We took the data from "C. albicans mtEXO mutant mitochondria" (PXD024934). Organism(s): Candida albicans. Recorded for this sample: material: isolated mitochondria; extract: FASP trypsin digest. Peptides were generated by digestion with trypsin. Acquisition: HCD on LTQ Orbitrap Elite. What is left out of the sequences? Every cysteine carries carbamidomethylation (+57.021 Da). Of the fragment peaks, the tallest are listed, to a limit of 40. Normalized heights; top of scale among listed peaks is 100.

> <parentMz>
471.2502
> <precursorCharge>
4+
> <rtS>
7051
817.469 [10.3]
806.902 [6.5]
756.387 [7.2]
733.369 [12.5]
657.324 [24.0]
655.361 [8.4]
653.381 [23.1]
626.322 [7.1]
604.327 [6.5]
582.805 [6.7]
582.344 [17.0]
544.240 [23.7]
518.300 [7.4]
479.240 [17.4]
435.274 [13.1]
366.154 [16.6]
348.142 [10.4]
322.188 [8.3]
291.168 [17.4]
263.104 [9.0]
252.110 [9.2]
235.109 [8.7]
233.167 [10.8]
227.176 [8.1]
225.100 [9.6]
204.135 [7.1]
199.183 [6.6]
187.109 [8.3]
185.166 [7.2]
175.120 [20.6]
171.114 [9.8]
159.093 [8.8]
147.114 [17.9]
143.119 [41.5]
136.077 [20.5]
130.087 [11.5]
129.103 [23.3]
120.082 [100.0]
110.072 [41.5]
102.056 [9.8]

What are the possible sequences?
VGLFDVSHMLQHNISGK, confident, 99%

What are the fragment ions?
y1+ = 147.114, y2+ = 204.135, y3+ = 291.168, y5+ = 518.300, y6+ = 655.361, y10++ = 582.805, y11++ = 626.322, y13++ = 733.369, y14++ = 806.902, y1-NH3+ = 130.087, y2-NH3+ = 187.109, a2+ = 129.103, int. GL-CO = 143.119, int. GL = 171.114, int. SH = 225.100, int. FD-CO = 235.109, int. HN = 252.110, int. FD = 263.104, imm(H) = 110.072, imm(F) = 120.082

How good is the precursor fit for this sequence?
The calculated m/z equals 471.2465; accordingly, the error equals +8.0 ppm.

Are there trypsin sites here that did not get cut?
None were missed.

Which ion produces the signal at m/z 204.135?
Peak m/z 204.135 -> y2+: the last 2 residues (GK), charge 1+.

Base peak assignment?
The signal at m/z 120.082 is annotated imm(F): the immonium ion of phenylalanine.